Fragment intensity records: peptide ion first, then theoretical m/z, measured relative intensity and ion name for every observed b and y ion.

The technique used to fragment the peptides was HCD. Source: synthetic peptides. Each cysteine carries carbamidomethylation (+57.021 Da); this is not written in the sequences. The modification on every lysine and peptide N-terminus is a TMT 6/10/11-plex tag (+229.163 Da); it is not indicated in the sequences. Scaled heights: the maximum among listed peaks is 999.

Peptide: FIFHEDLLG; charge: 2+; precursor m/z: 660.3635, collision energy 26
189.123|10 y2
387.729|50 b4²⁺
452.250|100 b5²⁺
490.323|20 b2
509.763|999 b6²⁺
566.305|969 b7²⁺
622.847|300 b8²⁺
637.391|80 b3
683.336|10 y6
774.450|60 b4
903.493|30 b5
1018.520|30 b6
1131.604|10 b7

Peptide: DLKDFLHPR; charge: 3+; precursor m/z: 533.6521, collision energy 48
175.119|450 y1
272.172|490 y2
345.197|400 b1
408.273|30 b3²⁺
409.231|120 y3
458.281|110 b2
465.787|999 b4²⁺
522.315|50 y4
539.321|250 b5²⁺
571.338|30 y7²⁺
595.863|60 b6²⁺
627.880|40 y8²⁺
664.392|20 b7²⁺
669.383|280 y5
784.410|40 y6
930.566|80 b4
1077.635|20 b5

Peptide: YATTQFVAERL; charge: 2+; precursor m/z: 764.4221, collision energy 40
132.102|20 y1
288.203|500 y2
393.234|809 b1
417.246|70 y3
464.271|490 b2
488.283|140 y4
565.318|450 b3
587.351|80 y5
666.366|320 b4
698.875|100 b10²⁺
734.420|140 y6
794.425|999 b5
862.478|100 y7
941.493|529 b6
963.526|130 y8
1040.561|130 b7
1064.573|140 y9
1111.599|60 b8
1135.611|250 y10
1240.641|90 b9

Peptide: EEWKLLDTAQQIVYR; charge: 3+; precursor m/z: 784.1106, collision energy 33
175.119|250 y1
516.300|250 b4²⁺
572.842|250 b5²⁺
629.384|250 b6²⁺
686.897|999 b7²⁺
978.537|250 y8

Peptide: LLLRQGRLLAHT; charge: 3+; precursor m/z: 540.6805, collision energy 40
120.066|449 y1
257.124|849 y2
343.254|749 b1
363.265|749 b4²⁺
456.338|999 b2
533.856|449 b7²⁺
569.422|500 b3
590.398|200 b8²⁺
646.940|799 b9²⁺
682.459|949 b10²⁺
895.511|350 y8

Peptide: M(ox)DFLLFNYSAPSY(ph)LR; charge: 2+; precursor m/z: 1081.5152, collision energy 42
175.119|999 y1
288.203|130 y2
377.206|70 b1
492.233|230 b2
531.233|130 y3
639.301|180 b3
715.317|799 y5
752.385|180 b4
786.355|360 y6
865.469|90 b5
873.387|310 y7
1012.538|30 b6
1036.450|200 y8
1126.580|30 b7
1150.493|120 y9
1297.561|140 y10
1410.645|110 y11
1523.729|40 y12
1670.798|80 y13
1785.825|40 y14

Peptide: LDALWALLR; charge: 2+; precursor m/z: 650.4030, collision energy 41
175.119|889 y1
288.203|90 y2
343.254|170 b1
401.287|70 y3
458.281|599 b2
472.324|110 y4
529.318|450 b3
642.402|999 b4
658.404|120 y5
771.488|110 y6
828.482|490 b5
842.525|669 y7
899.519|639 b6
957.552|250 y8
1012.603|150 b7

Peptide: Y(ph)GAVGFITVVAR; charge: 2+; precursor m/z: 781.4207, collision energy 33
175.119|999 y1
246.156|280 y2
345.224|210 y3
444.293|190 y4
473.200|310 b1
545.341|260 y5
601.258|350 b3
658.425|190 y6
700.327|330 b4
757.348|300 b5
862.515|420 y8
904.417|390 b6
961.583|120 y9
1017.501|210 b7
1089.641|230 y11
1316.685|150 b10
1387.722|190 b11

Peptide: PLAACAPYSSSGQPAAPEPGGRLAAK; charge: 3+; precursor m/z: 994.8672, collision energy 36
327.223|30 b1
376.276|180 y1
422.782|10 y6²⁺
440.307|390 b2
447.313|80 y2
499.819|629 y8²⁺
511.344|470 b3
518.350|70 y3
582.381|380 b4
612.867|320 y10²⁺
631.434|70 y4
648.385|160 y11²⁺
732.430|599 y13²⁺
742.412|549 b5
796.460|50 y14²⁺
813.449|999 b6
824.970|80 y15²⁺
868.486|90 y16²⁺
910.502|30 b7
912.002|60 y17²⁺
955.518|80 y18²⁺
998.631|420 y8
1037.050|30 y19²⁺
1073.565|190 b8
1085.576|390 y20²⁺
1121.095|120 y21²⁺
1127.673|40 y9
1160.597|150 b9
1176.584|20 b22²⁺
1201.110|120 y22²⁺
1224.726|719 y10
1236.629|130 y23²⁺
1247.629|70 b10
1268.644|30 b24²⁺
1272.147|100 y24²⁺
1295.763|180 y11
1304.163|20 b25²⁺
1334.661|60 b11
1366.800|70 y12
1391.683|80 b12
1463.853|470 y13
1519.741|180 b13
1648.933|40 y15
1735.965|30 y16
1758.868|30 b16

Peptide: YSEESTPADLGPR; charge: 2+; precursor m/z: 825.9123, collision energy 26
393.234|91 b1
442.277|999 y4
738.351|91 b4
926.430|91 b6
1209.547|454 b9

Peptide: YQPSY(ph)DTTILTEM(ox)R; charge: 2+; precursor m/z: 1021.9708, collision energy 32
175.119|150 y1
322.154|140 y2
393.234|549 b1
451.197|30 y3
521.292|999 b2
552.245|50 y4
618.345|10 b3
665.329|70 y5
705.377|30 b4
778.413|20 y6
879.460|20 y7
948.407|30 b5
980.508|100 y8
1063.433|180 b6
1164.481|20 b7
1265.529|20 b8
1378.613|70 b9
1491.697|50 b10
1522.650|110 y12
1721.787|30 b12

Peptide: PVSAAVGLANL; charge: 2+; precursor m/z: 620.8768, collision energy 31
132.102|20 y1
246.145|210 y2
317.182|70 y3
426.291|60 b2
513.323|30 b3
584.361|100 b4
655.398|460 b5
728.430|20 y8
754.466|350 b6
811.488|999 b7
924.572|260 b8
995.609|200 b9

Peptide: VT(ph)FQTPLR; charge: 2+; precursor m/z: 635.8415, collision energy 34
175.119|799 y1
329.239|629 b1
385.256|420 y3
486.303|240 y4
510.253|180 b2
614.362|220 y5
657.321|20 b3
761.430|999 y6
785.380|120 b4
886.427|30 b5
1096.564|50 b7

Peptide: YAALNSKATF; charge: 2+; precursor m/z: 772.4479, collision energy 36
166.086|20 y1
267.134|20 y2
393.234|909 b1
464.271|839 b2
535.308|999 b3
603.866|729 b7²⁺
639.385|519 b8²⁺
648.392|629 b4
689.908|370 b9²⁺
695.429|240 y4
762.435|509 b5
782.461|390 y5
849.467|250 b6
896.504|420 y6
1009.588|310 y7
1080.625|320 y8
1151.662|470 y9